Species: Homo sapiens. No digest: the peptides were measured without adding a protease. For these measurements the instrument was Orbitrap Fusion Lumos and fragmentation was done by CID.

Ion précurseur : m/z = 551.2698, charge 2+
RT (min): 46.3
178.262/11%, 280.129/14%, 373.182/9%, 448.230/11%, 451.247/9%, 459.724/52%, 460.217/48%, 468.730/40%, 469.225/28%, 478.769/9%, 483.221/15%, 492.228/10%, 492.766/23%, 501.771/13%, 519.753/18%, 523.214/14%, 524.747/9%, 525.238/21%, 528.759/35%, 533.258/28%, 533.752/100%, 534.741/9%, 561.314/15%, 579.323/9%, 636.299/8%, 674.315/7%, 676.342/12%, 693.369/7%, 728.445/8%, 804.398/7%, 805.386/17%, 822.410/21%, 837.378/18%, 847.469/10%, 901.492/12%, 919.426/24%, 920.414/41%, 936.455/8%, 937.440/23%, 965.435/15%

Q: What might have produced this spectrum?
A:
* QTVHINENF (99%)

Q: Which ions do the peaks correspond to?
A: 459.724 is b8-H2O²⁺; 460.217 is b8-NH3²⁺; 468.730 is b8²⁺; 919.426 is b8-NH3; 822.410 is b7; 805.386 is b7-NH3; 561.314 is b5-H2O; 523.214 is y4; 280.129 is y2; 676.342 is b6-NH3; 448.230 is b4-H2O; 579.323 is b5; 936.455 is b8; 636.299 is y5; 693.369 is b6; 804.398 is b7-H2O

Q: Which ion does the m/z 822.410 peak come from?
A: Assignment for m/z 822.410: b7, i.e. the first 7 residues (QTVHINE), charge 1+.

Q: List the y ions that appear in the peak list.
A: y2, y4 and y5.

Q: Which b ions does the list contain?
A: b5, b6, b7 and b8.